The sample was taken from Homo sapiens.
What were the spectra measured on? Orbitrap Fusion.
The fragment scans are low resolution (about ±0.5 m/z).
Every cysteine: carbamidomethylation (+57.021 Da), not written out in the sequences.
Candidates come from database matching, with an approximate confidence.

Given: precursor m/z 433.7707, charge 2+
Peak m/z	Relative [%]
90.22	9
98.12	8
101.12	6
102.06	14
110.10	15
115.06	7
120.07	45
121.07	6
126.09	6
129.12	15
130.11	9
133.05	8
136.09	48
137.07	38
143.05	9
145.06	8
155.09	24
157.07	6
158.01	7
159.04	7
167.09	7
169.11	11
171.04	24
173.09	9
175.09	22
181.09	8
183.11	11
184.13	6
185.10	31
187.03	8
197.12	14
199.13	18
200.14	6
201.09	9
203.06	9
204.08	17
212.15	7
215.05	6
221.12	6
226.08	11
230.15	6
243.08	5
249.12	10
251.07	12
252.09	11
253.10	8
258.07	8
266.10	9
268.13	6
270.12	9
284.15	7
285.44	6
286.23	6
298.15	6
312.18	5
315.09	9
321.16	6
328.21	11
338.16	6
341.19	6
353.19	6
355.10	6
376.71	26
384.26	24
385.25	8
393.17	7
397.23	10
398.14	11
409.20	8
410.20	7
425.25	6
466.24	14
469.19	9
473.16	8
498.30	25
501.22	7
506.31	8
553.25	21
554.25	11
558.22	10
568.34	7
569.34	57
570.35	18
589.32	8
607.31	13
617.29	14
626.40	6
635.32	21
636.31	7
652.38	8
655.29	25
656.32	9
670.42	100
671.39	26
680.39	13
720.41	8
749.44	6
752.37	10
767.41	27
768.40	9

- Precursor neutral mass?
  A neutral mass of 865.527 Da follows from (m/z − 1.00728) × 2.

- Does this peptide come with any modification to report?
  Yes. Modification(s): a heavy SILAC label on R8.

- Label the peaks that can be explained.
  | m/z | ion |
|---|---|
| 185.10 | y1 +R(+10) |
| 284.15 | y2 +V |
| 397.23 | y3 +L |
| 498.30 | y4 +T |
| 569.34 | y5 +A |
| 670.42 | y6 +T |
| 767.41 | y7 +P |
| 384.26 | y7++ |
| 197.12 | b2 +VP |
| 298.15 | b3 +T |
| 167.09 | y1-H2O |
| 652.38 | y6-H2O |
| 749.44 | y7-H2O |
| 169.11 | a2 |
| 270.12 | a3 |
| 341.19 | a4 |
| 570.35 | y5 13C |
| 671.39 | y6 13C |
| 768.40 | y7 13C |

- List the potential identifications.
  #1 VPTATLVR(+10) 99%

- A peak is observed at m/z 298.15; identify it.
  m/z 298.15 is b3: the first 3 residues (VPT), charge 1+.

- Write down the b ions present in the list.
  b2 and b3.

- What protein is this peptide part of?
  Prostaglandin F2 receptor negative regulator (PTGFRN, Q9P2B2), residues 26 to 33.